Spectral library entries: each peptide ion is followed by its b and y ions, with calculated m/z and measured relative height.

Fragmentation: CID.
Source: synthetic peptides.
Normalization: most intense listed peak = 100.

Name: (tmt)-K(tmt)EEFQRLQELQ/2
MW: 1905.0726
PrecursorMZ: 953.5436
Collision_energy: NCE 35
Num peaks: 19
560.824 3 b5^2+
587.428 9 b1
630.346 9 y5
638.874 10 b6^2+
695.416 7 b7^2+
716.471 14 b2
759.446 25 b8^2+
786.447 5 y6
823.967 100 b9^2+
845.513 15 b3
880.509 73 b10^2+
914.505 5 y7
992.582 3 b4
1061.574 11 y8
1120.640 5 b5
1190.616 9 y9
1276.741 1 b6
1319.659 6 y10
1389.825 1 b7

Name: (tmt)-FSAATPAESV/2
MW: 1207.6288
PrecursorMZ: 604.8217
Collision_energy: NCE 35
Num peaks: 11
205.118 8 y2
334.161 2 y3
377.239 2 b1
464.271 3 b2
502.251 89 y5
535.308 8 b3
674.336 1 y7
707.393 100 b5
832.405 1 y9
875.482 7 b7
1004.525 29 b8

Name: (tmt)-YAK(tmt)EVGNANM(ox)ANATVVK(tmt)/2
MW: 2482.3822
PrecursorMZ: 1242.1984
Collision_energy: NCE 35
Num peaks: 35
376.276 36 y1
464.271 7 b2
475.344 50 y2
574.413 29 y3
675.460 43 y4
703.396 4 b9^2+
746.497 25 y5
776.913 7 b10^2+
821.529 25 b3
860.540 25 y6
904.972 11 b13^2+
931.577 29 y7
950.571 75 b4
955.496 36 b14^2+
1005.030 39 b15^2+
1010.567 29 y15^2+
1046.085 29 y16^2+
1049.640 79 b5
1054.564 50 b16^2+
1078.613 18 y8
1106.661 32 b6
1192.656 100 y9
1220.704 39 b7
1263.693 7 y10
1291.741 39 b8
1377.736 21 y11
1405.784 36 b9
1434.757 68 y12
1533.826 43 y13
1552.819 21 b10
1623.856 14 b11
1662.868 18 y14
1737.899 21 b12
1808.937 29 b13
1909.984 21 b14

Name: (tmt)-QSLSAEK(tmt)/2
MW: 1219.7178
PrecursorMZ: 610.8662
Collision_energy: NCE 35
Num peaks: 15
332.197 1 y4^2+
358.229 43 b1
376.276 68 y1
388.739 2 y5^2+
432.255 2 y6^2+
445.261 29 b2
505.318 23 y2
558.345 37 b3
576.355 29 y3
645.377 27 b4
663.387 64 y4
716.414 14 b5
776.472 26 y5
845.457 46 b6
863.504 100 y6

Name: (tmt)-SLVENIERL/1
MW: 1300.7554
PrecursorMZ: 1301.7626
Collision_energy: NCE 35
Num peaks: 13
417.246 1 y3
430.286 14 b2
529.355 25 b3
530.330 4 y4
644.373 60 y5
658.397 36 b4
772.440 63 b5
773.415 10 y6
872.484 5 y7
885.524 53 b6
985.568 9 y8
1014.567 98 b7
1170.668 100 b8

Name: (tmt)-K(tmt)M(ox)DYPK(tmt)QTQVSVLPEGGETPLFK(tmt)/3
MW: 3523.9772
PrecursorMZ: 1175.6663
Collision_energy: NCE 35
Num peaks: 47
376.276 12 y1
523.344 7 y2
587.428 4 b1
636.428 1 y3
652.358 4 y10^2+
708.900 3 y11^2+
733.481 27 y4
734.464 11 b2
797.965 5 b7^2+
801.951 2 y13^2+
834.529 14 y5
848.489 5 b8^2+
849.490 23 b3
851.485 4 y14^2+
912.518 8 b9^2+
915.514 1 y15^2+
962.052 22 b10^2+
963.571 5 y6
966.038 2 y16^2+
1005.568 21 b11^2+
1012.554 6 b4
1020.593 12 y7
1030.067 4 y17^2+
1055.103 33 b12^2+
1077.614 22 y8
1109.607 2 b5
1111.645 78 b13^2+
1206.657 5 y9
1208.696 2 y18^2+
1224.692 13 b15^2+
1253.203 4 b16^2+
1257.223 7 y19^2+
1281.714 3 b17^2+
1303.710 100 y10
1338.754 45 y20^2+
1346.235 4 b18^2+
1396.759 7 b19^2+
1416.794 22 y11
1466.864 1 b6
1469.785 5 y22^2+
1501.827 5 b21^2+
1515.862 3 y12
1575.362 3 b22^2+
1602.894 16 y13
1695.971 1 b8
1701.962 4 y14
1830.021 2 y15

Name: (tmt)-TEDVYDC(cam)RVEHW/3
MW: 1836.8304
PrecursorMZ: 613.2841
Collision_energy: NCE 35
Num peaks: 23
205.097 8 y1
342.156 22 y2
443.703 84 y6^2+
460.260 4 b2
471.199 2 y3
501.217 4 y7^2+
570.267 5 y4
575.287 60 b3
582.748 6 y8^2+
632.282 51 y9^2+
634.793 8 b8^2+
674.356 18 b4
684.327 15 b9^2+
689.796 3 y10^2+
726.368 1 y5
748.848 76 b10^2+
754.317 1 y11^2+
817.378 100 b11^2+
837.419 4 b5
886.399 3 y6
952.446 60 b6
1001.426 4 y7
1164.489 1 y8

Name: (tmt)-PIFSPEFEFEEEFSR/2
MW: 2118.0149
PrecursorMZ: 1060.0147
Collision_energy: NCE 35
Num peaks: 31
327.223 1 b1
409.219 12 y3
440.307 42 b2
472.211 10 y7^2+
538.262 20 y4
587.375 53 b3
610.267 2 y9^2+
667.305 23 y5
674.407 61 b4
723.315 2 y11^2+
766.831 1 y12^2+
771.460 5 b5
796.347 8 y6
840.365 3 y13^2+
900.503 37 b6
943.416 46 y7
1047.571 10 b7
1072.458 5 y8
1176.614 45 b8
1219.527 34 y9
1323.682 12 b9
1348.569 8 y10
1445.622 100 y11
1452.725 26 b10
1532.654 59 y12
1581.767 19 b11
1679.722 51 y13
1710.810 13 b12
1792.807 8 y14
1857.878 4 b13
1944.911 11 b14

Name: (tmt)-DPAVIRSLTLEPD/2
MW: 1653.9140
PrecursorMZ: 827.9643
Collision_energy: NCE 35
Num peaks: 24
345.197 33 b1
441.274 4 b6^2+
442.250 3 b2
484.790 3 b7^2+
513.287 4 b3
541.332 2 b8^2+
571.824 2 y10^2+
574.272 2 y5
591.856 5 b9^2+
612.355 6 b4
648.398 15 b10^2+
712.919 100 b11^2+
725.440 9 b5
761.446 11 b12^2+
774.388 2 y7
881.541 2 b6
930.489 2 y8
1043.573 3 y9
1081.657 10 b8
1182.704 1 b9
1213.679 1 y11
1295.788 2 b10
1310.731 33 y12
1424.831 7 b11

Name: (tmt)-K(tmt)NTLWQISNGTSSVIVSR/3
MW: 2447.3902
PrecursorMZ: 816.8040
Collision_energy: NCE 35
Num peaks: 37
351.239 2 b2^2+
361.219 3 y3
401.763 9 b3^2+
458.305 18 b4^2+
474.303 5 y4
551.345 18 b5^2+
573.372 3 y5
587.428 5 b1
615.374 100 b6^2+
660.404 5 y6
671.916 35 b7^2+
701.471 4 b2
715.432 21 b8^2+
747.436 9 y7
767.405 3 y14^2+
772.453 27 b9^2+
800.964 13 b10^2+
802.519 9 b3
848.484 6 y8
851.488 7 b11^2+
895.004 4 b12^2+
905.505 21 y9
915.603 10 b4
931.492 1 y17^2+
938.520 3 b13^2+
988.054 4 b14^2+
1019.548 13 y10
1044.596 10 b15^2+
1094.130 4 b16^2+
1101.682 8 b5
1106.580 35 y11
1137.646 7 b17^2+
1219.664 12 y12
1229.741 4 b6
1342.825 2 b7
1347.723 4 y13
1533.802 2 y14

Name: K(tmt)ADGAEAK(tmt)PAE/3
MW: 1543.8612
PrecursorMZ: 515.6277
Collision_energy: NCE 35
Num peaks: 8
316.150 25 y3
401.219 3 b6^2+
429.302 2 b2
437.248 4 y6^2+
501.277 1 y8^2+
615.366 100 b8^2+
673.408 2 y4
744.445 1 y5

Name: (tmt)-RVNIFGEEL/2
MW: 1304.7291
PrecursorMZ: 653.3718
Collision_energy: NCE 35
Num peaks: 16
261.145 1 y2
356.737 2 b4^2+
386.271 3 b1
430.271 5 b5^2+
458.782 4 b6^2+
485.340 1 b2
523.303 38 b7^2+
587.825 100 b8^2+
594.277 5 y5
599.383 4 b3
712.467 5 b4
859.535 7 b5
916.557 3 b6
920.472 7 y8
1045.599 7 b7
1174.642 2 b8